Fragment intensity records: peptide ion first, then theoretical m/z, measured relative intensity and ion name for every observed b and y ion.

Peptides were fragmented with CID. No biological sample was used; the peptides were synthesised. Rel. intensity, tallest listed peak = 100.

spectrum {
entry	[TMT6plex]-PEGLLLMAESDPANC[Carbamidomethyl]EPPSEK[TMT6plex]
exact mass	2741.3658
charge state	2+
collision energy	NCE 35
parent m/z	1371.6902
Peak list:
786.456;100 "y5" / 1385.718;66 "b11" / 852.539;47 "b6" / 739.455;39 "b5"
983.580;36 "b7" / 1357.662;35 "y10" / 1183.659;31 "b9" / 1054.617;25 "b8"
626.371;22 "b4" / 1956.924;21 "b16" / 1270.691;12 "b10" / 689.403;11 "y4"
1559.721;11 "y12" / 456.266;10 "b2" / 513.287;10 "b3" / 1189.572;10 "y8"
1075.529;8 "y7" / 1759.801;8 "y14" / 592.350;6 "y3" / 915.498;6 "y6"
1472.689;6 "y11" / 1688.764;6 "y13" / 1890.841;6 "y15" / 1059.008;4 "y17++"
1667.851;4 "b14" / 1260.609;3 "y9" / 1553.808;3 "b13" / 505.318;2 "y2"
1208.582;2 "y20++" / 1827.882;2 "b15" / 1115.550;1 "y18++" / 1144.061;1 "y19++"
1482.771;1 "b12"
}

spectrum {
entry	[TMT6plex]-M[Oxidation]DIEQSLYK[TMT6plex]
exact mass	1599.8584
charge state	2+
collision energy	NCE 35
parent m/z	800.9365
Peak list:
1109.640;100 "y7" / 492.233;64 "b2" / 539.339;58 "y2" / 734.359;50 "b4"
376.276;47 "y1" / 867.514;47 "y5" / 1225.597;44 "b8" / 996.556;41 "y6"
739.455;38 "y4" / 1224.667;29 "y8" / 652.423;25 "y3" / 605.317;24 "b3"
1062.534;24 "b7" / 377.206;22 "b1" / 862.418;19 "b5" / 949.450;13 "b6"
}

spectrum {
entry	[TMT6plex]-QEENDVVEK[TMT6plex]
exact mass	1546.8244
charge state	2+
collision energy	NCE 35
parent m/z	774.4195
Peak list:
845.384;100 "b5" / 703.455;66 "y4" / 730.357;54 "b4" / 1172.563;40 "b8"
376.276;36 "y1" / 1061.568;31 "y7" / 1043.521;29 "b7" / 1190.610;27 "y8"
505.318;26 "y2" / 616.314;24 "b3" / 932.525;24 "y6" / 358.229;23 "b1"
487.271;23 "b2" / 604.387;19 "y3" / 944.452;17 "b6" / 818.482;10 "y5"
531.287;3 "y7++" / 409.745;1 "y5++"
}

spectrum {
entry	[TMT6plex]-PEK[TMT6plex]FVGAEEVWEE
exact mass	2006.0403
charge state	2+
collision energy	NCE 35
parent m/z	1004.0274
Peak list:
723.406;100 "b9++" / 772.940;96 "b10++" / 930.501;79 "b12++" / 865.980;36 "b11++"
658.884;25 "b8++" / 1059.660;11 "b5" / 1544.872;9 "b10" / 960.592;7 "b4"
1445.804;7 "b9" / 558.845;5 "b6++" / 594.363;5 "b7++" / 1316.761;5 "b8"
813.523;4 "b3" / 1187.719;4 "b7" / 456.266;3 "b2" / 1116.682;3 "b6"
463.182;2 "y3" / 1551.789;2 "y11" / 948.395;1 "y8"
}

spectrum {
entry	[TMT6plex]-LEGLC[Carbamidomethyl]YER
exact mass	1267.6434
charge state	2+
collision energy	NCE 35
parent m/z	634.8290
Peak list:
797.361;100 "y6" / 1094.539;89 "b7" / 802.433;80 "b5" / 926.404;69 "y7"
472.297;68 "b2" / 965.496;43 "b6" / 642.402;35 "b4" / 529.318;33 "b3"
343.254;31 "b1" / 627.255;13 "y4" / 467.225;8 "y3" / 740.340;8 "y5"
304.162;3 "y2" / 314.131;1 "y4++"
}

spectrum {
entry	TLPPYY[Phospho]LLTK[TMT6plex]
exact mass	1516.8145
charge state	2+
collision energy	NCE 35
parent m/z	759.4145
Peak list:
652.349;100 "y8++" / 376.276;6 "y1" / 603.822;5 "y7++" / 477.323;1 "y2"
703.492;1 "y4" / 1206.637;1 "y7"
}

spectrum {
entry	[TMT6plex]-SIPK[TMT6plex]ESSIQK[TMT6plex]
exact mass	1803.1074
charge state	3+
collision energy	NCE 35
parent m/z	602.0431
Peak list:
687.922;100 "y8++" / 507.323;40 "b5++" / 594.355;25 "b7++" / 376.276;24 "y1"
430.286;22 "b2" / 714.927;22 "b9++" / 744.464;22 "y9++" / 504.334;19 "y2"
317.202;17 "b1" / 650.897;16 "b8++" / 791.482;16 "y5" / 550.839;14 "b6++"
704.450;9 "y4" / 617.418;8 "y3" / 442.802;7 "b4++" / 920.525;4 "y6"
527.339;3 "b3" / 639.395;3 "y7++" / 188.642;1 "y1++"
}

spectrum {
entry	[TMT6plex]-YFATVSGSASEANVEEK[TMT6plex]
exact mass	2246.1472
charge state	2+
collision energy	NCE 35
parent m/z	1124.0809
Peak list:
1436.707;100 "y12" / 712.387;57 "b4" / 811.455;50 "b5" / 1349.675;47 "y11"
918.509;44 "y6" / 611.339;39 "b3" / 898.487;38 "b6" / 540.302;33 "b2"
634.361;29 "y3" / 1205.621;27 "y9" / 1042.541;26 "b8" / 1535.775;25 "y13"
1134.584;24 "y8" / 505.318;23 "y2" / 1636.823;23 "y14" / 847.472;22 "y5"
1292.653;22 "y10" / 393.234;21 "b1" / 1329.652;21 "b11" / 1047.552;19 "y7"
1707.860;17 "y15" / 376.276;16 "y1" / 1854.928;16 "y16" / 955.509;15 "b7"
1613.801;15 "b14" / 1400.690;14 "b12" / 733.429;13 "y4" / 1200.610;12 "b10"
1742.844;12 "b15" / 1514.732;11 "b13" / 1871.886;10 "b16" / 768.391;1 "y13++"
854.434;1 "y15++" / 1113.578;1 "b9"
}

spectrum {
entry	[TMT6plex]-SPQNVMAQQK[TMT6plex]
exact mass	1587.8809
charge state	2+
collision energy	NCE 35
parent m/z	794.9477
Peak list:
1272.693;100 "y9" / 834.471;82 "y5" / 703.430;56 "y4" / 755.425;52 "b5"
636.850;42 "y9++" / 317.202;35 "b1" / 376.276;33 "y1" / 656.357;32 "b4"
632.393;30 "y3" / 504.334;29 "y2" / 886.465;29 "b6" / 1047.582;29 "y7"
957.503;24 "b7" / 1085.561;21 "b8" / 933.539;20 "y6" / 1213.620;16 "b9"
542.314;10 "b3" / 1175.640;5 "y8" / 588.324;3 "y8++" / 467.273;1 "y6++"
}

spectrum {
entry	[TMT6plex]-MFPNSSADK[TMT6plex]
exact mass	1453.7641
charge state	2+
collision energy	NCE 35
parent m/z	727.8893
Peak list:
947.500;100 "y7" / 376.276;70 "y1" / 1079.503;65 "b8" / 508.279;63 "b2"
361.211;43 "b1" / 1094.568;30 "y8" / 719.375;22 "b4" / 649.372;10 "y4"
562.340;9 "y3" / 736.404;8 "y5" / 491.303;7 "y2" / 547.788;7 "y8++"
850.447;7 "y6" / 806.407;6 "b5" / 964.476;6 "b7" / 474.253;4 "y7++"
605.332;4 "b3" / 893.439;4 "b6"
}

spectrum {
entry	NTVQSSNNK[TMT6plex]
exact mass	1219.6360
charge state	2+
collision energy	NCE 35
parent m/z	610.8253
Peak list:
778.426;100 "y5" / 503.280;81 "y7++" / 906.484;81 "y6" / 691.394;41 "y4"
453.746;33 "y6++" / 315.166;29 "b3" / 376.276;29 "y1" / 490.319;24 "y2"
604.362;23 "y3" / 216.098;20 "b2" / 443.225;19 "b4" / 530.257;15 "b5"
553.804;11 "y8++" / 845.375;11 "b8" / 731.332;8 "b7" / 1005.553;8 "y7"
389.716;1 "y5++"
}

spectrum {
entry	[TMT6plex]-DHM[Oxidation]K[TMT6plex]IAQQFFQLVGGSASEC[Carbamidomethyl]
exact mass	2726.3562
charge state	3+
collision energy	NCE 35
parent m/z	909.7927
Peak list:
1031.071;100 "b13++" / 981.537;56 "b12++" / 860.966;33 "b10++" / 667.235;23 "y7"
1059.582;19 "b14++" / 766.304;17 "y8" / 713.897;16 "b8++" / 787.432;16 "b9++"
924.995;16 "b11++" / 1167.127;16 "b17++" / 879.388;15 "y9" / 649.868;12 "b7++"
1123.561;10 "y18++" / 1088.093;8 "b15++" / 1131.609;8 "b16++" / 1210.643;8 "b18++"
1275.165;7 "b19++" / 345.197;4 "b1" / 585.839;4 "b6++" / 610.214;4 "y6"
1099.633;4 "b5" / 1154.515;4 "y11" / 395.123;3 "y3" / 493.778;3 "b4++"
553.192;3 "y5" / 1007.446;3 "y10" / 1192.090;3 "y19++" / 466.160;2 "y4"
550.320;2 "b5++" / 1170.671;2 "b6" / 1720.925;2 "b10" / 308.091;1 "y2"
629.291;1 "b3" / 1429.642;1 "y13"
}

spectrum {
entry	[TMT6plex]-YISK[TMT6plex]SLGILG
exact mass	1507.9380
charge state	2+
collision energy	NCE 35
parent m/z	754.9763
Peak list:
660.918;100 "b8++" / 604.376;78 "b7++" / 717.460;69 "b9++" / 575.865;18 "b6++"
519.323;8 "b5++" / 1003.635;7 "y8" / 393.234;6 "b1" / 1116.719;6 "y9"
506.318;5 "b2" / 593.350;2 "b3" / 916.603;2 "y7" / 1207.745;2 "b7"
950.608;1 "b4" / 1037.640;1 "b5"
}